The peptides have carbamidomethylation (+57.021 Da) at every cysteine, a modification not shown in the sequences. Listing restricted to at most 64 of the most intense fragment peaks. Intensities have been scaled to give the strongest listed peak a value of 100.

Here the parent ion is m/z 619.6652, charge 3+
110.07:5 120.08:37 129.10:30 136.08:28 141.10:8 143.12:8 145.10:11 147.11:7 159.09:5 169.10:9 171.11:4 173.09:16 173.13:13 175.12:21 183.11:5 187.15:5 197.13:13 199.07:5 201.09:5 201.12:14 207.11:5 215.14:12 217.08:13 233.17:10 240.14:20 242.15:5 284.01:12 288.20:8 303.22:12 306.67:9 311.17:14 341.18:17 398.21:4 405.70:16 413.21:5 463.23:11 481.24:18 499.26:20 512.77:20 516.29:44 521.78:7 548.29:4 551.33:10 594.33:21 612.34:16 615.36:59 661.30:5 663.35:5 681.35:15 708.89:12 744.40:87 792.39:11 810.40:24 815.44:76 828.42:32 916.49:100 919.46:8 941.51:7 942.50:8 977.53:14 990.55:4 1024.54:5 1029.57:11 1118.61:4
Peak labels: {"y1": 175.12, "y2": 288.20, "y4": 516.29, "y5": 615.36, "y6": 744.40, "y7": 815.44, "y8": 916.49, "y9": 1029.57, "b2": 169.10, "b3": 240.14, "b4": 311.17, "b5": 398.21, "b6": 499.26, "b7": 612.34, "b9": 828.42, "b6-H2O": 481.24, "b7-H2O": 594.33, "b8-H2O": 681.35, "b9-H2O": 810.40, "b11-H2O": 1024.54, "a2": 141.10, "int(TA-CO)": 145.10, "int(TA)": 173.09, "int(IS-CO)": 173.13, "int(IS-H2O)": 183.11, "int(TI-CO)": 187.15, "int(TI-H2O)": 197.13, "int(SE-H2O)": 199.07, "int(AE)": 201.09, "int(IS)": 201.12, "int(TI)": 215.14, "int(SE)": 217.08}
Peptide call: PAAASTISEITAEVNNLR, 0.99
Formula: C78H133N23O29 | Monoisotopic mass: 1855.9640 Da | Intensity explained: 68% | Source protein: Villin-like protein (VILL, O15195) | Residues: 724-741 | Protein's organism: Homo sapiens

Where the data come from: The analysed material came from Homo sapiens. How were the ions fragmented? By HCD.